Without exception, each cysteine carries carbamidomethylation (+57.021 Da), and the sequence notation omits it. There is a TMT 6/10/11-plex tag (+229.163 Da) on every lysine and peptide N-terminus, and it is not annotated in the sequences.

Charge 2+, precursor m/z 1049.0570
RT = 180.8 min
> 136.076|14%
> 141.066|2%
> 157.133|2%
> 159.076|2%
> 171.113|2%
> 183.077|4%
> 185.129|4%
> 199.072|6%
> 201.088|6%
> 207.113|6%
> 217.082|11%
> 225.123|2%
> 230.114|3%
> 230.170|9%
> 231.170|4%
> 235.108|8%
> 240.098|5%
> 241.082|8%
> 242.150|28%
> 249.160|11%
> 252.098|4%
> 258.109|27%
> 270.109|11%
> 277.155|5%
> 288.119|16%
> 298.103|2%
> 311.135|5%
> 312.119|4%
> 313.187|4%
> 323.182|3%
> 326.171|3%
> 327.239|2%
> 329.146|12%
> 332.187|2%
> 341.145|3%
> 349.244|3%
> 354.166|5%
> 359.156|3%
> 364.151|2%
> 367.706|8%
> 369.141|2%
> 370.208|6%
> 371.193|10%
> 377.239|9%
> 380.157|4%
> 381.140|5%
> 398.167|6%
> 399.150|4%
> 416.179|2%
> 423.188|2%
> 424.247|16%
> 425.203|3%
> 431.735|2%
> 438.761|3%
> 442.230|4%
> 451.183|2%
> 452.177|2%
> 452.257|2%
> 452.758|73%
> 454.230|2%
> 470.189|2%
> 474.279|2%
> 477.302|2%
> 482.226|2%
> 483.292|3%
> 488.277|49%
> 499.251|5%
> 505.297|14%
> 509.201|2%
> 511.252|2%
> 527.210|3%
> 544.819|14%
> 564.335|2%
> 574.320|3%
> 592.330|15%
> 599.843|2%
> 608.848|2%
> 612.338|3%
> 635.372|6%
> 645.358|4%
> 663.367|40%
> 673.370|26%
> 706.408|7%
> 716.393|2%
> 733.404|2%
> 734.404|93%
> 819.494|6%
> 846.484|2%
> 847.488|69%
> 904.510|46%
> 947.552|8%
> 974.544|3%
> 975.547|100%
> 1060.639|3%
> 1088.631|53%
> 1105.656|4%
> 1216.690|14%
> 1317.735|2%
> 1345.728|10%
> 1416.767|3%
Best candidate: FQSAAIGALQEASEAYLV, probability 99%
Chemical formula: C92[13C]4H150N21[15N]O30; Theoretical neutral mass: 2096.0993 Da; Precursor mass error: +0.1 ppm; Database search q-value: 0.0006; Neutral mass: 2096.099 Da; Cleavage: one end was not made by the enzyme; Residues the ladder does not order: S13-Y16, L17-V18
Identified fragments: b8 at 975.55; b5 at 734.40; b6 at 847.49; b9 at 1088.63; b7 at 904.51; b4 at 663.37; int LQ at 242.15; int QE at 258.11; int EAS at 288.12; b3 at 592.33; Y immonium at 136.08; b10 at 1216.69; b2 at 505.30; int QEA at 329.15; int SE at 217.08; int YL-CO at 249.16; int EAS-H2O at 270.11; b11 at 1345.73; int LQE at 371.19; b1 at 377.24; cleaved tag at 230.17; a8 at 947.55; int AY at 235.11; a5 at 706.41; int SE-H2O at 199.07; a6 at 819.49; int EA at 201.09; a4 at 635.37; int AY-CO at 207.11; int GALQ at 370.21; int QEA-H2O at 311.14; int YL at 277.16; int QE-H2O at 240.10; y2 at 231.17; int EA-H2O at 183.08; int ALQ at 313.19; b4-H2O at 645.36; int ALQE at 442.23; int AI at 185.13; b12 at 1416.77; a9 at 1060.64; int ASEA at 359.16; a1 at 349.24; int SAA at 230.11; b3-H2O at 574.32; a3 at 564.34; int SA at 159.08; a2 at 477.30; int EAY at 364.15; int SA-H2O at 141.07; b5-H2O at 716.39; int QEAS at 416.18; int AI-CO at 157.13; a11 at 1317.74; int SEAY at 451.18; int IG at 171.11

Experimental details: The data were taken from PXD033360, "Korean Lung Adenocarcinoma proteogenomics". The sample analysed here came from Homo sapiens. Sample details: material: lung tissue; clinical group: never-smoker lung adenocarcinoma without EGFR or ALK alteration; extract: tryptic peptides, high-pH reversed-phase fraction, global proteome; fraction: 15. Proteolysis was carried out with trypsin. Run on Q Exactive, fragmented with HCD.